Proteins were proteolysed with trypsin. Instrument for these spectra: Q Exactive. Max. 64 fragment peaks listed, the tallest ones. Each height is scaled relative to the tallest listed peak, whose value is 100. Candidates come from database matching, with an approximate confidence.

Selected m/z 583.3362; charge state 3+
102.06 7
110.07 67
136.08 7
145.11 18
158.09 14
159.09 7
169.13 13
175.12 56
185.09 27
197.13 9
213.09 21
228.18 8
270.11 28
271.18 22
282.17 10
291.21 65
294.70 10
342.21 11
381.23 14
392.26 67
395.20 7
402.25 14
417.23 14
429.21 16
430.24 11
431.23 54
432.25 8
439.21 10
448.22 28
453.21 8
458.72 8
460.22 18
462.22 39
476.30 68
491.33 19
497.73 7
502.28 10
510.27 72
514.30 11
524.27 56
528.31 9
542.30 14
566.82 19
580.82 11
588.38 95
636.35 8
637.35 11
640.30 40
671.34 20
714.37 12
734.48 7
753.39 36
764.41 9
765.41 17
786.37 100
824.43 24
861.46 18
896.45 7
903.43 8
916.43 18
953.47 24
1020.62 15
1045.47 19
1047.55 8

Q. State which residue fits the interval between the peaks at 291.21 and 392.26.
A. Taking the difference yields 101.05, in agreement with threonine (T), residue mass 101.05.

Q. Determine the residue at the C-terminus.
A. Residue: lysine (K).

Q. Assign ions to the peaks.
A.
y1: 291.21
y2: 392.26
y3: 491.33
y4: 588.38
y4²⁺: 294.70
b3: 460.22
b5: 861.46
b5²⁺: 431.23
b6²⁺: 524.27
b7²⁺: 580.82
EWI internal: 429.21
E immonium: 102.06
W immonium: 159.09
tag ion: 145.11

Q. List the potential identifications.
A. [iTRAQ4plex]-AEDK[iTRAQ4plex]EWIPVTK[iTRAQ4plex]
Estimated probability: 99%
Other contenders: none in contention

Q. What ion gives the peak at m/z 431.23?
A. m/z 431.23 is assigned as b5²⁺, that is, the first 5 residues (AEDKE), charge 2+.

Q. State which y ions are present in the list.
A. y1, y2, y3 and y4.

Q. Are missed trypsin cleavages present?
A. missed=1; after K4.